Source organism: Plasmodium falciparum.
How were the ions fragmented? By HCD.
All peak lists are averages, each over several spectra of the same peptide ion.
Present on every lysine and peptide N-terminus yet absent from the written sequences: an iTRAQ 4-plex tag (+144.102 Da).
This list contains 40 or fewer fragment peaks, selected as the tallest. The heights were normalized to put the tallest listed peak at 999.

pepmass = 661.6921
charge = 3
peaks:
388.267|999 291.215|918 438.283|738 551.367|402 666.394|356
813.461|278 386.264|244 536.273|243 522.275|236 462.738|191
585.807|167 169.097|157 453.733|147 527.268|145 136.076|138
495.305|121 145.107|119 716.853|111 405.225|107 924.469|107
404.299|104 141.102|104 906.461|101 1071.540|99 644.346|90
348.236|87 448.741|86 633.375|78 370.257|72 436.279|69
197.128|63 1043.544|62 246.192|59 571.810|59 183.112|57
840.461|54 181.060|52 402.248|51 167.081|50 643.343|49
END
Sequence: ERPFYSFVFDIFK (prob. 99%)
Mods: only the fixed ones | Molecular formula: C93[13C]6H139N19[15N]2O22 | Explained intensity: 59% | Cleavages seen: 7 of 12
Ions assigned:
136.076	imm(Y)
145.107	whole tag
291.215	y1
438.283	y2
453.733	b6-H2O(2+)
462.738	b6(2+)
527.268	b7-H2O(2+)
536.273	b7(2+)
551.367	y3
585.807	b8(2+)
666.394	y4
716.853	b10(2+)
813.461	y5
906.461	b6-H2O
924.469	b6
1043.544	a7
1071.540	b7